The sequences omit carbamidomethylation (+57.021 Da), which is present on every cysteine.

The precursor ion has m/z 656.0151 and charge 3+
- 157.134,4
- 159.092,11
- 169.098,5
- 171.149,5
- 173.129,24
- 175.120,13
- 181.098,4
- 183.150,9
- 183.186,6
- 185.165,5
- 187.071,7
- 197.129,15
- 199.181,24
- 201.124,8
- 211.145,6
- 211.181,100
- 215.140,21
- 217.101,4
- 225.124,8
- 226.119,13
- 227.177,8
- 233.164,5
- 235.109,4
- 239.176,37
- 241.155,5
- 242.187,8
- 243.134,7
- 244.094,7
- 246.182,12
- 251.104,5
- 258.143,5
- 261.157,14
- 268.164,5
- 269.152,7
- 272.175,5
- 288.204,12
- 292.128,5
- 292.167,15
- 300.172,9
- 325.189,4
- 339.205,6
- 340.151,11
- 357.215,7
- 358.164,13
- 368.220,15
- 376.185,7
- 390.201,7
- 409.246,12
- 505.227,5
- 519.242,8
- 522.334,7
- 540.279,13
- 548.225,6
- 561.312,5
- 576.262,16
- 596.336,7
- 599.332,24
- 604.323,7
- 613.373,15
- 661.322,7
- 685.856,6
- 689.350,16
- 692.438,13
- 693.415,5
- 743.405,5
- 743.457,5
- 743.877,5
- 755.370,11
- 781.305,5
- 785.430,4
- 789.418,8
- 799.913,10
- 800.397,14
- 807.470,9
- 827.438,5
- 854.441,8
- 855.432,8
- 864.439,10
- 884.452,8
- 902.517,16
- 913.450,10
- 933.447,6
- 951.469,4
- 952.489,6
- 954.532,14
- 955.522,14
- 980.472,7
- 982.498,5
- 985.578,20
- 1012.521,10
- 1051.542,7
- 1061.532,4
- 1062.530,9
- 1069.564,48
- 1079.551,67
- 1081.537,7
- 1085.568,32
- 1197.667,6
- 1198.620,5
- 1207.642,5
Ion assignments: 390.201 = y3, 519.242 = y4, 755.370 = y6, 854.441 = y7, 982.498 = y8, 1079.551 = y9, 540.279 = y9++, 1207.642 = y10, 604.323 = y10++, 685.856 = y11++, 799.913 = y13++, 864.439 = y14++, 239.176 = b2, 368.220 = b3, 596.336 = b5, 258.143 = y2-H2O, 1061.532 = y9-H2O, 1062.530 = y9-NH3, 855.432 = y14-H2O++, 211.181 = a2, 325.189 = int PQV, 340.151 = int ELD-H2O, 358.164 = int ELD, 561.312 = int PQVVH
Sequence: (+26.02)-VLELDYKPQVVHENEK
Estimated probability: 80%
Runners-up: anything else (confidence 20%)
Precursor neutral mass: 1965.023 Da

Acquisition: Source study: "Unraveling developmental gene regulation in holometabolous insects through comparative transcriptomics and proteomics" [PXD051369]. Source organism: Bombyx mori. Conditions of this sample: material: whole animal; time: pupa, day 3 post-pupation; stage: pupa. Proteolytic enzyme: trypsin. MS/MS on Orbitrap Exploris 480, fragmentation by HCD.